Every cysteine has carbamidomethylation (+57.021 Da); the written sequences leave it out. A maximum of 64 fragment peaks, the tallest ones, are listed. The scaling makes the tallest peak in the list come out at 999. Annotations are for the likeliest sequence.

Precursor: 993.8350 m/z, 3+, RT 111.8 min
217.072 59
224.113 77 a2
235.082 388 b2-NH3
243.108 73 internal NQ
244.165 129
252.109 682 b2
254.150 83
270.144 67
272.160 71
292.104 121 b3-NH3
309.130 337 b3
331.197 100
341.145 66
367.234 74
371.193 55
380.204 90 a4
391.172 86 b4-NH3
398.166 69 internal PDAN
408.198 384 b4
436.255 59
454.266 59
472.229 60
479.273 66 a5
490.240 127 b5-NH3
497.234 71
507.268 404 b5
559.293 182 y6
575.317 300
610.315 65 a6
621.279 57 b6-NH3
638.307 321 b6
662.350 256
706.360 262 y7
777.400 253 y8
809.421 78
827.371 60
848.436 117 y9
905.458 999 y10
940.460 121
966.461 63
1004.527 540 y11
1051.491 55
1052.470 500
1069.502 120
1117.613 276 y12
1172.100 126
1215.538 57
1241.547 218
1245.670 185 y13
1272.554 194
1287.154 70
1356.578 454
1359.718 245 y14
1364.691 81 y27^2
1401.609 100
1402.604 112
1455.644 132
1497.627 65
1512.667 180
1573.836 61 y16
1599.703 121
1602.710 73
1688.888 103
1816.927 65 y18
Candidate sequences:
#1 NHGVVMPDANKENTINQLVGAAFGAAGQR: low
#2 NHGVVMPDANKENTLNQLVGAAFGAAGQR: low
Observed mass: 2978.483 Da

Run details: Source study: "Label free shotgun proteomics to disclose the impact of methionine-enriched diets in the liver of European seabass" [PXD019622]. The sample material stems from Dicentrarchus labrax. Sample conditions: material: liver; time: 85 days of feeding. Peptides were produced with trypsin as the protease. Tandem mass spectra were obtained on Q Exactive.